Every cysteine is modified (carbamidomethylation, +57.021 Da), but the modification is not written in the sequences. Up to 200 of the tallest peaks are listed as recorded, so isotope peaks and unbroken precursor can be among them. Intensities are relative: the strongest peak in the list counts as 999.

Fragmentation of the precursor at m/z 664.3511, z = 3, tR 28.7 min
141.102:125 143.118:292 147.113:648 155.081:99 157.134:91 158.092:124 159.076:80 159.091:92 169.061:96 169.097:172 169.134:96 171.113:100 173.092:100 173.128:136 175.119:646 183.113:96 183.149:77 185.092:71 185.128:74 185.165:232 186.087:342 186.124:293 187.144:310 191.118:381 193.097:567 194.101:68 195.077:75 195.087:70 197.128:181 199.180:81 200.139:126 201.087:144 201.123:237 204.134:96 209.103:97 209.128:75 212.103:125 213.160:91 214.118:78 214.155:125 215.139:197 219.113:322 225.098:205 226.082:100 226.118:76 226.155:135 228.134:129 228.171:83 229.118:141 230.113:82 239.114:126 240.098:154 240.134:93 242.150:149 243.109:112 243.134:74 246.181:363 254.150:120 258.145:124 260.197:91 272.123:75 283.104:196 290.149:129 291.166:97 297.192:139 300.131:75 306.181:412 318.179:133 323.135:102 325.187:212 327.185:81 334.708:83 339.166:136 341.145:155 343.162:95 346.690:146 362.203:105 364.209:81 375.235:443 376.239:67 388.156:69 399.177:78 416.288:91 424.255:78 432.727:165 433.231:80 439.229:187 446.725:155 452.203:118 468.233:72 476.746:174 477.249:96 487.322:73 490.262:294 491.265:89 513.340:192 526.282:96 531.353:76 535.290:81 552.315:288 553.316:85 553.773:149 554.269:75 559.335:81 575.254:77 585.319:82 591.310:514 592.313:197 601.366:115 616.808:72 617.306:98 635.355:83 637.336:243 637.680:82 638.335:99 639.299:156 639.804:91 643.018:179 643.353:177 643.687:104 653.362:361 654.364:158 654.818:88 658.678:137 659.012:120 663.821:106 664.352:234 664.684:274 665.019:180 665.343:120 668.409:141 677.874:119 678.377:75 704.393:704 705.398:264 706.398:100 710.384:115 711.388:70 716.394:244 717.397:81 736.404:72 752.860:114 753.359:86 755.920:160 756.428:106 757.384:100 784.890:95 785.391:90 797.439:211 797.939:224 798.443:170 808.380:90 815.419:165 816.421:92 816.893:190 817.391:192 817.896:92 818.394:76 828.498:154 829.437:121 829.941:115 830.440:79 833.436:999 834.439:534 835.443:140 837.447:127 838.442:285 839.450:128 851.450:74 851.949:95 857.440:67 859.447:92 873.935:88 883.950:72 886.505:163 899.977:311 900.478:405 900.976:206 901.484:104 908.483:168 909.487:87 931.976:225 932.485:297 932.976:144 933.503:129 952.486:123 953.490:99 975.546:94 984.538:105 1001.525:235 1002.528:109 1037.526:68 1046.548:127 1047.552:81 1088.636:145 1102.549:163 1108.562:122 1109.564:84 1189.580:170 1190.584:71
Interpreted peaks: 147.11 = y1 | 209.13 = b2-17 | 226.16 = b2 | 228.17 = y2-18 | 246.18 = y2 | 416.29 = y4 | 452.20 = b8^2+ | 487.32 = y5 | 601.37 = y6 | 639.30 = b11^2+ | 639.80 = b11^2+ isotope | 643.02 = precursor-64^3+ | 643.35 = precursor-64^3+ isotope | 643.69 = precursor-64^3+ 2nd isotope | 658.68 = precursor-17^3+ | 659.01 = precursor-17^3+ isotope | 664.35 = precursor^3+ | 664.68 = precursor^3+ isotope | 665.02 = precursor^3+ 2nd isotope | 752.86 = b13^2+ | 753.36 = b13^2+ isotope | 808.38 = b15-17^2+ | 816.89 = b15^2+ | 817.39 = b15^2+ isotope | 817.90 = b15^2+ 2nd isotope | 818.39 = b15^2+ 3rd isotope | 828.50 = y8 | 899.98 = y17-64^2+ | 900.48 = y17-64^2+ isotope | 900.98 = y17-64^2+ 2nd isotope | 901.48 = y17-64^2+ 3rd isotope | 931.98 = y17^2+ | 932.49 = y17^2+ isotope | 952.49 = b9-64 | 953.49 = b9-64 isotope
Sequence: KPGM[Oxidation]DRSDLFNINAGIVK
Confidence: 90%
Elemental formula: C86H143N25O27S; Monoisotopic mass: 1990.0306 Da; Explained intensity: 19%; Cleavages seen: 11 of 17; Protein's organism: Aliivibrio salmonicida; Order not shown by the fragments: G3-D8, L9-F10

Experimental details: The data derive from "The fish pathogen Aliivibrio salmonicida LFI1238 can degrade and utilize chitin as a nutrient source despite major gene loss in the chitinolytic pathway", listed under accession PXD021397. In terms of species, the sample is from Aliivibrio salmonicida LFI1238. The sample: strain: LFI1238; medium: minimal medium with 1% beta-chitin as sole carbon source; time: mid-exponential phase. enzyme=trypsin. Recorded with HCD fragmentation (instrument: Q Exactive).